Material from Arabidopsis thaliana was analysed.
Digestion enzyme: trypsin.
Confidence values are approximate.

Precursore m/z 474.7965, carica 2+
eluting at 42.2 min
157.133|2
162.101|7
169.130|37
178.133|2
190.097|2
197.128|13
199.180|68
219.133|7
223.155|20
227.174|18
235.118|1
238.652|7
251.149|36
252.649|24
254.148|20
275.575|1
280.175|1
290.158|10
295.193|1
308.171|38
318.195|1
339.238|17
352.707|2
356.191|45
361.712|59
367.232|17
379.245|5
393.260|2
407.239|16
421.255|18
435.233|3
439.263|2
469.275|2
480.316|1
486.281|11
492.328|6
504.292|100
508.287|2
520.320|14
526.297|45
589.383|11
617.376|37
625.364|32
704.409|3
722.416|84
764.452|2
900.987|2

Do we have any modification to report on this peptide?
No modification to report.

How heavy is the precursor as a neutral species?
That works out to 947.578 Da: (m/z − 1.00728) × 2.

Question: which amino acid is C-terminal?
Residue: serine (S).

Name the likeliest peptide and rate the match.
ILPVGIHIS, probability 99%

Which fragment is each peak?
y(2) at 219.13; y(3) at 356.19; y(4) at 469.28; y(5) at 526.30; y(6) at 625.36; y(7) at 722.42; y(7)++ at 361.71; b(2) at 227.17; b(5) at 480.32; y(5)-H2O at 508.29; y(7)-H2O at 704.41; y(7)-H2O++ at 352.71; a(2) at 199.18; int(PV) at 197.13; int(IH-CO) at 223.16; int(IH) at 251.15; int(PVG) at 254.15; int(GIH) at 308.17; int(LPVG) at 367.23; int(VGIH) at 407.24; int(GIHI) at 421.26; int(PVGIH) at 504.29; int(PVGIHI) at 617.38

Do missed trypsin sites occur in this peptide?
Missed cleavages: none.

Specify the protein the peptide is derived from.
Alpha,alpha-trehalose-phosphate synthase [UDP-forming] 5 (TPS5, O23617), residues 301 to 309.

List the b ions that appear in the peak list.
b2 and b5.